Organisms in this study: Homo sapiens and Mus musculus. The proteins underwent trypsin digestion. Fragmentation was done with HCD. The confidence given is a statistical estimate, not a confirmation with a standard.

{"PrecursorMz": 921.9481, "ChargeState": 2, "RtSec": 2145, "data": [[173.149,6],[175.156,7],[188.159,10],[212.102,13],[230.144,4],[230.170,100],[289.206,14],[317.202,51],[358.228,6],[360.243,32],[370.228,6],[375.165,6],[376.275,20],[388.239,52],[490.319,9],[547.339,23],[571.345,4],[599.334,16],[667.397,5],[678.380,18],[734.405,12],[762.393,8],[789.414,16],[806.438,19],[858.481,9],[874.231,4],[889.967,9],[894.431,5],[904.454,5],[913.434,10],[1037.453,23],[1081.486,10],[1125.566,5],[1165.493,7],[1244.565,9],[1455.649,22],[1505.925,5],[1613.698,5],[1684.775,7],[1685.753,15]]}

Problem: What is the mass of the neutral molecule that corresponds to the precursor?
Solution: Result 1841.882 Da; calc: (m/z − 1.00728) × 2.

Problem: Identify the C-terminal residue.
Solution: That is lysine (K).

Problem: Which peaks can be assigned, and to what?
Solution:
  376.275 y1
  490.319 y2
  547.339 y3
  678.380 y4
  806.438 y5
  1081.486 y7
  1244.565 y8
  1455.649 y10
  317.202 b1
  388.239 b2
  599.334 b4
  762.393 b5
  1037.453 b7
  789.414 y5-NH3
  370.228 b2-H2O
  289.206 a1
  360.243 a2
  734.405 a5
  913.434 p-NH3++
  212.102 int. PN
  375.165 int. PNY
  230.170 tag ion

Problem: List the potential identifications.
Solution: (tmt)-SAPNYC(cam)DQMGNK(tmt)
Match confidence: firm